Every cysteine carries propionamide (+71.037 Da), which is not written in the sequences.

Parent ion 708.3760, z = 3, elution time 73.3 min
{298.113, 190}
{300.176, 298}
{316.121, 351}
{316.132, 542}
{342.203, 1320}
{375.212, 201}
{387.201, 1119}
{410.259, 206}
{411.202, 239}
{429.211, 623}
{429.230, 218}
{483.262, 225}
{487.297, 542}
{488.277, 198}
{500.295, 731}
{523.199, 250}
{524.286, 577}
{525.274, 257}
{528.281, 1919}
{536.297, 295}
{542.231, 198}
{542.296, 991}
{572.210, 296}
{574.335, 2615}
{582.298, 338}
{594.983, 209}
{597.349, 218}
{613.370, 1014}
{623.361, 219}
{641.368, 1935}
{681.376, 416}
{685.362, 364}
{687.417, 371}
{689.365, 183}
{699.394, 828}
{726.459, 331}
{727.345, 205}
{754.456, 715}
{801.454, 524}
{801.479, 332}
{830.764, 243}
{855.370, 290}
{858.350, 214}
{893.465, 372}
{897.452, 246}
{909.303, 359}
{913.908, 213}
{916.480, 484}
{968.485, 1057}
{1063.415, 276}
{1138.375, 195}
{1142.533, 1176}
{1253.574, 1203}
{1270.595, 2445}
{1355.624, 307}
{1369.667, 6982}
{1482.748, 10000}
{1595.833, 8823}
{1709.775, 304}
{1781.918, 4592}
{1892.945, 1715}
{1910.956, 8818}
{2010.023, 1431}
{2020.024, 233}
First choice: LVEWIIVQCGPDVGRPDR (prob. 99%)
Modifications: only the fixed ones
Formula: C94H151N27O27S
Mass error: +3.2 ppm
Matched intensity: 82%
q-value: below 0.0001
Protein match: Transgelin (TAGLN, Q01995)
Protein positions: 30-47
Identified fragments:
- int(EW), 316.132
- b3, 342.203
- y3, 387.201
- int(EWI-H2O), 411.202
- int(EWI), 429.211
- b4, 528.281
- int(EWII), 542.296
- a5, 613.370
- b5-H2O, 623.361
- b5, 641.368
- y6-H2O, 681.376
- y6, 699.394
- a6, 726.459
- b6, 754.456
- y8-H2O, 893.465
- y9, 968.485
- y10, 1142.533
- y11-NH3, 1253.574
- y11, 1270.595
- y12, 1369.667
- y13, 1482.748
- y14, 1595.833
- y15, 1781.918
- y16-H2O, 1892.945
- y16, 1910.956
- y17, 2010.023

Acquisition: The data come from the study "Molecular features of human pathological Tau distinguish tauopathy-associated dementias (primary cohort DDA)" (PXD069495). The sample analysed here came from Homo sapiens. Recorded for this sample: material: cerebral cortex; clinical group: chronic traumatic encephalopathy; extract: sarkosyl-insoluble fraction. The protease here was trypsin. MS/MS acquired on timsTOF Pro.